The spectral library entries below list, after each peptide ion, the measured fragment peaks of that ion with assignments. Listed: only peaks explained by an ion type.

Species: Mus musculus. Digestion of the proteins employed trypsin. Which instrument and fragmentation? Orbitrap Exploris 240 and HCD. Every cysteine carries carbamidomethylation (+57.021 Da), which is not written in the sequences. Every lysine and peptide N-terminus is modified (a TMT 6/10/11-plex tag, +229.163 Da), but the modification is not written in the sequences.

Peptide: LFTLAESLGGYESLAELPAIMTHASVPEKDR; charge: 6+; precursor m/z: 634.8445
{1267.690, 17%} <y9>
{1130.636, 22%} <y8>
{1059.595, 29%} <y7>
{991.563, 27%} <b7>
{973.553, 33%} <b7-H2O>
{904.530, 34%} <b6>
{891.481, 79%} <y14^2 iso1>
{890.979, 64%} <y14^2>
{873.498, 38%} <y5>
{842.957, 23%} <y13^2 iso1>
{842.455, 14%} <y13^2>
{806.934, 29%} <y12^2>
{775.490, 65%} <b5>
{750.392, 73%} <y11^2>
{704.453, 89%} <b4>
{684.873, 54%} <y10^2>
{594.323, 81%} <y14^3>
{591.369, 74%} <b3>
{573.359, 20%} <b3-H2O>
{565.821, 29%} <y8^2>
{561.973, 14%} <y13^3>
{538.293, 28%} <y12^3>
{530.302, 15%} <y7^2>
{490.321, 22%} <b2>
{437.252, 18%} <y5^2>
{282.180, 32%} <int(LPA)>
{215.138, 14%} <int(TL)>
{201.123, 16%} <int(SL)>
{201.086, 61%} <int(AE)>
{185.128, 15%} <int(LA)>
{175.118, 26%} <y1>
{173.128, 26%} <int(SL-CO)>
{173.092, 19%} <int(AE-CO)>
{169.097, 55%} <int(PA)>
{141.102, 25%} <int(PA-CO)>
{136.075, 100%} <imm Y>
{110.071, 20%} <imm H>
Match confidence: 0.99

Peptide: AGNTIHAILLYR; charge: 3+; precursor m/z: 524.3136
{885.530, 18%} <y7>
{748.471, 33%} <y6>
{686.402, 26%} <b5>
{677.434, 19%} <y5>
{658.408, 9%} <a5>
{573.319, 41%} <b4>
{564.349, 9%} <y4>
{555.308, 5%} <b4-H2O>
{545.324, 16%} <a4>
{472.271, 16%} <b3>
{447.753, 10%} <b7^2>
{443.269, 6%} <y7^2>
{412.234, 10%} <b6^2>
{358.229, 5%} <b2>
{321.155, 5%} <y2-NH3>
{301.207, 5%} <b1>
{298.212, 4%} <int(AIL)>
{251.150, 4%} <int(IH)>
{230.170, 6%} <intact tag>
{227.175, 4%} <int(IL)>
{223.155, 7%} <int(IH-CO)>
{209.103, 8%} <int(HA)>
{175.119, 11%} <y1>
{136.076, 5%} <imm Y>
{110.071, 100%} <imm H>
Match confidence: 0.99

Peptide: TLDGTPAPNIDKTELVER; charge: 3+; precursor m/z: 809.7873
{1710.952, 18%} <y13>
{1542.866, 26%} <y11>
{1324.694, 18%} <b11>
{1218.685, 15%} <y8>
{1103.659, 21%} <y7>
{1049.070, 8%} <y17^2>
{992.532, 10%} <y16^2>
{956.521, 13%} <b14^2>
{935.015, 32%} <y15^2>
{926.011, 9%} <y15-H2O^2>
{885.486, 52%} <b7>
{855.981, 48%} <y13^2>
{804.116, 24%} <parent-NH3^3>
{803.783, 12%} <parent-H2O^3>
{771.937, 56%} <y11^2>
{746.403, 13%} <y6>
{717.396, 84%} <b5>
{699.386, 23%} <b5-H2O>
{689.402, 33%} <a5>
{616.349, 36%} <b4>
{559.328, 100%} <b3>
{552.334, 85%} <y7^2>
{516.313, 22%} <y4>
{444.302, 20%} <b2>
{331.217, 32%} <b1>
{303.223, 14%} <a1>
{230.170, 70%} <intact tag>
{212.102, 15%} <int(PN)>
{175.119, 61%} <y1>
Match confidence: 0.99

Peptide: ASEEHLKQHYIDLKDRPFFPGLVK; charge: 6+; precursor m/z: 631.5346
{756.116, 31%} <y15^3>
{742.503, 22%} <y5>
{701.763, 17%} <y14^3>
{646.324, 42%} <b4>
{645.452, 19%} <y4>
{627.366, 17%} <b7^2>
{625.731, 19%} <y12^3>
{517.282, 20%} <b3>
{475.344, 53%} <y2>
{392.195, 33%} <b5^2>
{376.275, 95%} <y1>
{245.128, 19%} <int(PF)>
{230.170, 72%} <intact tag>
{217.133, 23%} <int(PF-CO)>
{136.075, 32%} <imm Y>
{120.081, 33%} <imm F>
{110.071, 100%} <imm H>
Match confidence: 0.99